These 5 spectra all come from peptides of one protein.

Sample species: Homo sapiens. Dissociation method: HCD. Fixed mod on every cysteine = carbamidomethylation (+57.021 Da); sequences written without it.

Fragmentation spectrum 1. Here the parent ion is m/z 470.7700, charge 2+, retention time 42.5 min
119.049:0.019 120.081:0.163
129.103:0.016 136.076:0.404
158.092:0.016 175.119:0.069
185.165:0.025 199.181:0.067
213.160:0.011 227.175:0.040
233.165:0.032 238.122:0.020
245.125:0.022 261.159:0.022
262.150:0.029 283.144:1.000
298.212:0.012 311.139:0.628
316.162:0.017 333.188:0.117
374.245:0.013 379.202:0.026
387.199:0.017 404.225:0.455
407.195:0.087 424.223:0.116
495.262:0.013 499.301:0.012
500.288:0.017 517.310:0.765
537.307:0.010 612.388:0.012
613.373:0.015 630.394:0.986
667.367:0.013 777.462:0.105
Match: YFILAASR
ID confidence: 90%
Alternative assignments: -
Fragment ions: 120.081 imm(F); 136.076 imm(Y); 158.092 y1-NH3; 175.119 y1; 199.181 int(IL-CO); 227.175 int(IL); 233.165 int(FI-CO); 245.125 y2-NH3; 261.159 int(FI); 262.150 y2; 283.144 a2; 298.212 int(ILA); 311.139 b2; 316.162 y3-NH3; 333.188 y3; 374.245 int(FIL); 387.199 y4-NH3; 404.225 y4; 424.223 b3; 499.301 y5-H2O; 500.288 y5-NH3; 517.310 y5; 537.307 b4; 612.388 y6-H2O; 613.373 y6-NH3; 630.394 y6; 777.462 y7

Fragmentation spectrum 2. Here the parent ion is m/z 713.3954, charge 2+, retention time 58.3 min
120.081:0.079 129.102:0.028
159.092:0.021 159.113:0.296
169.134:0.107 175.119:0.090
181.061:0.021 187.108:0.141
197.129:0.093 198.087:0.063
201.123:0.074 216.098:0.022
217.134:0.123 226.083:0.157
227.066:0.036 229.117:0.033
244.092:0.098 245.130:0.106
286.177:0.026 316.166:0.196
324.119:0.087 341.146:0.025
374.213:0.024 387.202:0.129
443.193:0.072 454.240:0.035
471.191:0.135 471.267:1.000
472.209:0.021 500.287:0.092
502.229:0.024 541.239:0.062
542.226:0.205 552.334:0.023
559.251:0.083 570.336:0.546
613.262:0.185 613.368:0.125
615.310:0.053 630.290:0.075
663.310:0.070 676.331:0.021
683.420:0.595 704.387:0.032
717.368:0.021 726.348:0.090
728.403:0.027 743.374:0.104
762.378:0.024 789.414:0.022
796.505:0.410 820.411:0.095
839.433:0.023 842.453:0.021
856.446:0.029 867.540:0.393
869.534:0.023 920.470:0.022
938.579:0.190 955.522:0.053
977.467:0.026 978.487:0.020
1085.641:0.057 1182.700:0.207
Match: QDPFAALLVPGAAR
ID confidence: 99%
Alternative assignments: -
Fragment ions: 120.081 imm(F); 169.134 int(VP-CO); 175.119 y1; 197.129 int(VP); 216.098 a2; 217.134 int(PF-CO); 226.083 b2-H2O; 227.066 b2-NH3; 244.092 b2; 245.130 int(PF); 316.166 int(PFA); 324.119 b3-NH3; 341.146 b3; 374.213 y4; 387.202 int(PFAA); 454.240 y5-NH3; 471.191 b4-NH3; 471.267 y5; 500.287 int(PFAAL); 541.239 b5-H2O; 542.226 b5-NH3; 559.251 b5; 570.336 y6; 613.262 b6-NH3; 613.368 int(PFAALL); 630.290 b6; 683.420 y7; 704.387 p-H2O²⁺; 726.348 b7-NH3; 743.374 b7; 796.505 y8; 839.433 b8-NH3; 867.540 y9; 938.579 y10; 955.522 b9; 1085.641 y11; 1182.700 y12

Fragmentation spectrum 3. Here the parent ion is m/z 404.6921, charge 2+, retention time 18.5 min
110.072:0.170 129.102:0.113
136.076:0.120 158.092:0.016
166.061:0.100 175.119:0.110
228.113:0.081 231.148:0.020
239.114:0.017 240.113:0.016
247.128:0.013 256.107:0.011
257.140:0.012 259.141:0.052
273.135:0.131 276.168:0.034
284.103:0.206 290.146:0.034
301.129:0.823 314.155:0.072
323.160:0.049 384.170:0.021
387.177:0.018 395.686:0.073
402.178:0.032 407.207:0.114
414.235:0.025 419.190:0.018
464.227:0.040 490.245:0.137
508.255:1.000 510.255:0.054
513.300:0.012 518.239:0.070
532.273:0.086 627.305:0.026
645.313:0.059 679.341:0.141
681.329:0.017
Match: YHTMTR
ID confidence: 99%
Alternative assignments: -
Fragment ions: 110.072 imm(H); 136.076 imm(Y); 158.092 y1-NH3; 175.119 y1; 239.114 int(HT); 259.141 y2-NH3; 273.135 a2; 276.168 y2; 301.129 b2; 314.155 y5-H2O²⁺; 323.160 y5²⁺; 384.170 b3-H2O; 395.686 p-H2O²⁺; 402.178 b3; 407.207 y3; 490.245 y4-H2O; 508.255 y4; 627.305 y5-H2O; 645.313 y5

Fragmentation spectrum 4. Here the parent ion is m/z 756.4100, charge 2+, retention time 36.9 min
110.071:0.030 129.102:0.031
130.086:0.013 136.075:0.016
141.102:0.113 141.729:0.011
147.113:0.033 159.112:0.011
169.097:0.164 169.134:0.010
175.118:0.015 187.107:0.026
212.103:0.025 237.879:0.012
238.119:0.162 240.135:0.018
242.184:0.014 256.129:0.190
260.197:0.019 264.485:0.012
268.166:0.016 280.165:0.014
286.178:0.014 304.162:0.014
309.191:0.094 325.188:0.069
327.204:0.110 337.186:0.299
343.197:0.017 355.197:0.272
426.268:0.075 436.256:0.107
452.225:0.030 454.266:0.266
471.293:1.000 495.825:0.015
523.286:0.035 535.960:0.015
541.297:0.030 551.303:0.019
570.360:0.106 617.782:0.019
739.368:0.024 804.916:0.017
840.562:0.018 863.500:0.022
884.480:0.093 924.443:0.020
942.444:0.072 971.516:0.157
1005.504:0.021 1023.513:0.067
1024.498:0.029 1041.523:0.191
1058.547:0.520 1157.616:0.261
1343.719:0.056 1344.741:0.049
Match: PASVVSSEGQVPNLK
ID confidence: 99%
Alternative assignments: -
Fragment ions: 129.102 y1-H2O; 130.086 y1-NH3; 141.102 a2; 147.113 y1; 159.112 int(SV-CO); 169.097 b2; 187.107 int(SV); 212.103 int(PN); 238.119 b3-H2O; 242.184 y2-H2O; 256.129 b3; 260.197 y2; 268.166 int(SVV-H2O); 286.178 int(SVV); 325.188 int(QVP); 327.204 a4; 337.186 b4-H2O; 355.197 b4; 426.268 a5; 436.256 b5-H2O; 454.266 b5; 471.293 y4; 523.286 b6-H2O; 541.297 b6; 570.360 y5; 739.368 b8-H2O; 884.480 y8; 924.443 b10-H2O; 942.444 b10; 971.516 y9; 1023.513 b11-H2O; 1024.498 b11-NH3; 1041.523 b11; 1058.547 y10; 1157.616 y11; 1343.719 y13

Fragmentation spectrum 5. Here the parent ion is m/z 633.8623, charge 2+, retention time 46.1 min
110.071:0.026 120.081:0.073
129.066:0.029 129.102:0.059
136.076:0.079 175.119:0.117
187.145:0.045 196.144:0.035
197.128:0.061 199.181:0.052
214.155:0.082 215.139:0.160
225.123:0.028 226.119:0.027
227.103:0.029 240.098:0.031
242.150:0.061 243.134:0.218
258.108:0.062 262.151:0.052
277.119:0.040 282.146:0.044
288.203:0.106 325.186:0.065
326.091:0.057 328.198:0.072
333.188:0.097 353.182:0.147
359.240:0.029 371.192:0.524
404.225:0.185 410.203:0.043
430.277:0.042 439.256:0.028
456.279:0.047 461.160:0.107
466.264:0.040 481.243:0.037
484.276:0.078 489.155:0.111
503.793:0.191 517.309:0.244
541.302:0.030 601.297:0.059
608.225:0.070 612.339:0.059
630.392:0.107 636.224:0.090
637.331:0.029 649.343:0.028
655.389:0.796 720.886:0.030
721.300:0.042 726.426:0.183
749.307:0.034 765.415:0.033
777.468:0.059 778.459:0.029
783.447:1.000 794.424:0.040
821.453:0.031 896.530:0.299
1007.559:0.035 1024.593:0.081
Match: LEQIGAPQAALR
ID confidence: 99%
Alternative assignments: -
Fragment ions: 129.066 int(GA); 175.119 y1; 214.155 int(QI-CO); 215.139 a2; 225.123 b2-H2O; 226.119 int(PQ); 240.098 int(EQ-H2O); 242.150 int(QI); 243.134 b2; 258.108 int(EQ); 288.203 y2; 328.198 y6²⁺; 353.182 b3-H2O; 359.240 y3; 371.192 b3; 430.277 y4; 456.279 a4; 466.264 b4-H2O; 484.276 b4; 541.302 b5; 612.339 b6; 655.389 y6; 726.426 y7; 783.447 y8; 896.530 y9; 1007.559 y10-NH3; 1024.593 y10

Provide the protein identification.
tRNA wybutosine-synthesizing protein 4 (LCMT2, O60294).

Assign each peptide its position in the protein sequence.
QDPFAALLVPGAAR (34-47), LEQIGAPQAALR (71-82), YFILAASR (306-313), PASVVSSEGQVPNLK (342-356), YHTMTR (419-424).

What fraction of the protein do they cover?
Coverage by residue: 55 of 686 (8%).